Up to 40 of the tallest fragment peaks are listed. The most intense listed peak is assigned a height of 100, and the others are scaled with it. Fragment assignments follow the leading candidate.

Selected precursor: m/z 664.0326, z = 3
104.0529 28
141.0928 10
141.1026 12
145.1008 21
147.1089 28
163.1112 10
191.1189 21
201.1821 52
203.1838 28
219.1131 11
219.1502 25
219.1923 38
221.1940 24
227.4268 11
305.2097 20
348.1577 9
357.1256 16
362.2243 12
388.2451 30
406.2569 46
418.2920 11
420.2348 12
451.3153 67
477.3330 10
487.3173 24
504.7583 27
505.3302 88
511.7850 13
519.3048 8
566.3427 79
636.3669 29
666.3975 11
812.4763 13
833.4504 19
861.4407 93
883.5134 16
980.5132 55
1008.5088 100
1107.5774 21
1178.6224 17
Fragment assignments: immonium M = 104.0529, internal-AF-CO = 191.1189, internal-AF = 219.1131, tag ion = 305.2097, b1+ = 406.2569, y1+ = 451.3153, a2+ = 477.3330, b2-H2O+ = 487.3173, b2+ = 505.3302, y2+ = 566.3427, b3+ = 636.3669, y4+ = 812.4763, a5+ = 833.4504, b5+ = 861.4407, y5+ = 883.5134, a6+ = 980.5132, b6+ = 1008.5088, b7+ = 1107.5774, b8+ = 1178.6224
Best match: [+304.2054]-TVME[-18.0106]NFVAFVDK[+304.2054]
Confidence: high
Mass error: -4.8 ppm; Intensity explained: 65%; Bonds covered: 9 of 11; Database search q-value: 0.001; Measured neutral mass: 1989.076 Da; Order not shown by the fragments: E4-N5, F9-V10

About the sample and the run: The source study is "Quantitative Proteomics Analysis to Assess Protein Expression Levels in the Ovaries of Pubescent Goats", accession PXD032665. The material is from Capra hircus. Sample details: strain: Anhui white goat; material: ovary; itraq mix: prepubertal and pubertal ovaries. Digestion was done with trypsin. For these measurements the instrument was Q Exactive HF.